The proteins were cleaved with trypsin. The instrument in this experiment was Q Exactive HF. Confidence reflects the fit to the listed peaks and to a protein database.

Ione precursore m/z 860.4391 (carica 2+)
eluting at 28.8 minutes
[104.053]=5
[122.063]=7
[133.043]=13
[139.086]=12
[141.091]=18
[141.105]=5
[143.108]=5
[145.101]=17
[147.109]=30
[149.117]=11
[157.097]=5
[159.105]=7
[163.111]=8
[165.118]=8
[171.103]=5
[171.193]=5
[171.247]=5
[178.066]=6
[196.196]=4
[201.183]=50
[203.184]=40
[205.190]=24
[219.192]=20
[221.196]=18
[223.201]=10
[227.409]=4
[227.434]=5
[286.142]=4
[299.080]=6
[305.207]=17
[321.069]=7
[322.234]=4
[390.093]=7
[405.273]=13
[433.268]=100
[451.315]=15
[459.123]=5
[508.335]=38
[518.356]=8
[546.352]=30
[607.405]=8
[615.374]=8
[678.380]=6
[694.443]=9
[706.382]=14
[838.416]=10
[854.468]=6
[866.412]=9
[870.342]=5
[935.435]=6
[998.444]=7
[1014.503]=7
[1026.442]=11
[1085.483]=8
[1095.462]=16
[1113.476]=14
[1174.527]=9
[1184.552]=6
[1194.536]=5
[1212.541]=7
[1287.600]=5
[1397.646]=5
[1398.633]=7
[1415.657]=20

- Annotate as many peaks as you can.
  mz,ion
451.315,y1 +K[iTRAQ8plex]
508.335,y2 +G
607.405,y3 +V
694.443,y4 +S
854.468,y5 +C[Carbamidomethyl]
1014.503,y6 +C[Carbamidomethyl]
1174.527,y7 +C[Carbamidomethyl]
1287.600,y8 +L
433.268,b1 +[iTRAQ8plex]-Q
546.352,b2 +L
706.382,b3 +C[Carbamidomethyl]
866.412,b4 +C[Carbamidomethyl]
1026.442,b5 +C[Carbamidomethyl]
1113.476,b6 +S
1212.541,b7 +V
1095.462,b6-H2O
1194.536,b7-H2O
405.273,a1
518.356,a2
678.380,a3
838.416,a4
998.444,a5
1085.483,a6
1184.552,a7
157.097,internal VG
321.069,internal C[Carbamidomethyl]C[Carbamidomethyl]
133.043,imm C(cam)

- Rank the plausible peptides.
  [iTRAQ8plex]-QLC[Carbamidomethyl]C[Carbamidomethyl]C[Carbamidomethyl]SVGK[iTRAQ8plex] (very high)

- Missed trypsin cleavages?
  None present.

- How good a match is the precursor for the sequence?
  The calculated value is m/z 860.4436, and the resulting error is -5.3 ppm.